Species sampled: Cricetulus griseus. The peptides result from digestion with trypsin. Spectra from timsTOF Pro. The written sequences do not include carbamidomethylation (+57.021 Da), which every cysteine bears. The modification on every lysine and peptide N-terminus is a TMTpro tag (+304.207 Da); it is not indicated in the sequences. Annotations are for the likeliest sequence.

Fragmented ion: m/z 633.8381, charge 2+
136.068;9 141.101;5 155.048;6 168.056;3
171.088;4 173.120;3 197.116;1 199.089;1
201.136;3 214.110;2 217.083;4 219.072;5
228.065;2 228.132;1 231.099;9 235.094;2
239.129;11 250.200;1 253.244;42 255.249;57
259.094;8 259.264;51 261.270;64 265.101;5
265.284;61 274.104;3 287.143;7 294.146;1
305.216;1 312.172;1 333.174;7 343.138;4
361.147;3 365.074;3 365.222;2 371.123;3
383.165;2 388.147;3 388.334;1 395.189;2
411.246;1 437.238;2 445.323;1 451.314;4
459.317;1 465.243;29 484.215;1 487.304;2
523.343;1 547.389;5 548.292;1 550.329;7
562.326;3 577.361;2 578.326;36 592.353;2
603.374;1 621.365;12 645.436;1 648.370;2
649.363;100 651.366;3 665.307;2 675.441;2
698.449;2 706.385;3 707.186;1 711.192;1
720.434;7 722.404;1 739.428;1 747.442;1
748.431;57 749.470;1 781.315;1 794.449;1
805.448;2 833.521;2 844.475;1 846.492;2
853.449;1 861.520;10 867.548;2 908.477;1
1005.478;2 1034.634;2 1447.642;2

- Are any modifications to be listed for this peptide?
  None to report.

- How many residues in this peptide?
  A total of 9 residues.

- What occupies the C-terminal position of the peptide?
  The residue is threonine (T).

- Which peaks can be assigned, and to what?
  235.094,y2 +DT
465.243,b1 +C
578.326,b2 +L
649.363,b3 +A
748.431,b4 +V
861.520,b5 +L
217.083,y2-H2O
274.104,y3-H2O
388.147,y4-H2O
550.329,a2
621.365,a3
720.434,a4
833.521,a5

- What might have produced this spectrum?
  #1 CLAVLNGDT 98%

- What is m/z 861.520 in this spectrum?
  m/z 861.520, ion b5, the first 5 residues (CLAVL), charge 1+.

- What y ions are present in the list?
  y2.